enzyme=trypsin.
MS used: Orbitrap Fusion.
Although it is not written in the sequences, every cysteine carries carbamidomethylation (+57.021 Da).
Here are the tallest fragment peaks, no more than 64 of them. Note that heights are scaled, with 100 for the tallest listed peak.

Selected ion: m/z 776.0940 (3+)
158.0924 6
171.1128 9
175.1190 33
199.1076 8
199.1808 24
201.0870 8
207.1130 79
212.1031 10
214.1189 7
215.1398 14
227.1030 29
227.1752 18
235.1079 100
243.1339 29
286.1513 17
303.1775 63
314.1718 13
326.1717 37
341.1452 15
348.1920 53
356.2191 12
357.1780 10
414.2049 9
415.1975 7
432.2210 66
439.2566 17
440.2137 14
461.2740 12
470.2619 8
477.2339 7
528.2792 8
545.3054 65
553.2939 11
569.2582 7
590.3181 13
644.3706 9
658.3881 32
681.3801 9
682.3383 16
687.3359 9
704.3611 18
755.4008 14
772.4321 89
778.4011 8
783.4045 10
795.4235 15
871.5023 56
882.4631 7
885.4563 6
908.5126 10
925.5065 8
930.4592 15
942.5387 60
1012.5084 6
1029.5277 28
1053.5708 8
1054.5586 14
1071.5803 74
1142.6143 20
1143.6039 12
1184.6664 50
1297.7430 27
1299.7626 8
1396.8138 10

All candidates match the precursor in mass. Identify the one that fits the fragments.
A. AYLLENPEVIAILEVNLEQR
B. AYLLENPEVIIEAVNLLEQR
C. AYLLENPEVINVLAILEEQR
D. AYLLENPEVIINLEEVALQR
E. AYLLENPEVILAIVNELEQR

Answer: B
How many b and y ions match? 15 for A, 20 for B, 14 for C, 14 for D and 16 for E.

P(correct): 99%
Matched peaks: y1-NH3 158.0924; internal AV 171.1128; y1 175.1190; internal PE-CO 199.1076; internal LL-CO 199.1808; internal EA 201.0870; a2 207.1130; internal NP 212.1031; internal VN 214.1189; internal LE-CO 215.1398; internal PE 227.1030; internal LL 227.1752; b2 235.1079; internal LE 243.1339; y2-NH3 286.1513; y2 303.1775; internal IEA 314.1718; internal PEV 326.1717; internal ENP 341.1452; b3 348.1920; internal LLE 356.2191; internal LEN 357.1780; y3-NH3 415.1975; y3 432.2210; internal PEVI 439.2566; internal NPEV 440.2137; b4 461.2740; internal LLEN 470.2619; y4-NH3 528.2792; y4 545.3054; b5 590.3181; y5 658.3881; internal PEVIIE 681.3801; b6-NH3 687.3359; b6 704.3611; y6-NH3 755.4008; y6 772.4321; b7-H2O 783.4045; y7 871.5023; y8-NH3 925.5065; b8 930.4592; y8 942.5387; b9-NH3 1012.5084; b9 1029.5277; y9-H2O 1053.5708; y9-NH3 1054.5586; y9 1071.5803; b10 1142.6143; y10 1184.6664; y11 1297.7430; y12 1396.8138